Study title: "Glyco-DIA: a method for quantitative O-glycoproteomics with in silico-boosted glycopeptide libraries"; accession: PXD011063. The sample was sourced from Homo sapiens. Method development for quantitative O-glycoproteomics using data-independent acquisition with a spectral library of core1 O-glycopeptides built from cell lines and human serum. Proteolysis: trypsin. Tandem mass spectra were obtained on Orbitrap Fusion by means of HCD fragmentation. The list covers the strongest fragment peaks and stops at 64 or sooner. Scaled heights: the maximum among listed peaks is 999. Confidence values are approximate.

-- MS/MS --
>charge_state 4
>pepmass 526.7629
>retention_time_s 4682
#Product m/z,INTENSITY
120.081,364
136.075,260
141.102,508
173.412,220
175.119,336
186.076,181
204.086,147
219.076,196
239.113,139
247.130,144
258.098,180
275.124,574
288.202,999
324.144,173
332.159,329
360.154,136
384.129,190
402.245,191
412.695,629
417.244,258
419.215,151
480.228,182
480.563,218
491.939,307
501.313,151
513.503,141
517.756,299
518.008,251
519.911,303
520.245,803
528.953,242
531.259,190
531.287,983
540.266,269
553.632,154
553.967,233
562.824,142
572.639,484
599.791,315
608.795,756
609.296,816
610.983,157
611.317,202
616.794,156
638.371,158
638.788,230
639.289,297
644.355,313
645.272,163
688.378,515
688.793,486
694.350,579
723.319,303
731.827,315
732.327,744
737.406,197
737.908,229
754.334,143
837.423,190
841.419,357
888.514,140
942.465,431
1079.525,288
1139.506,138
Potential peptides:
#1 EGSDGGQSVYHVHLHVLGGR - 0.90
Mods: none
Elemental formula: C90H138N30O29
Cleavages seen: 11 of 19
Protein: Adenosine 5'-monophosphoramidase HINT1 (HINT1, P49773)
Species: Homo sapiens
Residues whose order the peaks leave open: E1-S3, G6-Q7, S8-V9, H11-V12, H13-L14, L17-G19
Ion assignments:
y1 175.119
y4 402.245
y5 501.313
y6 638.371
y8 888.514
y10++ 562.824
y11++ 644.355
y13++ 737.406
y13+++ 491.939
y15+++ 553.632
y16+++ 572.639
y17+++ 610.983
imm Y 136.075
y15+++ isotope 553.967
y17+++ isotope 611.317
y13++ isotope 737.908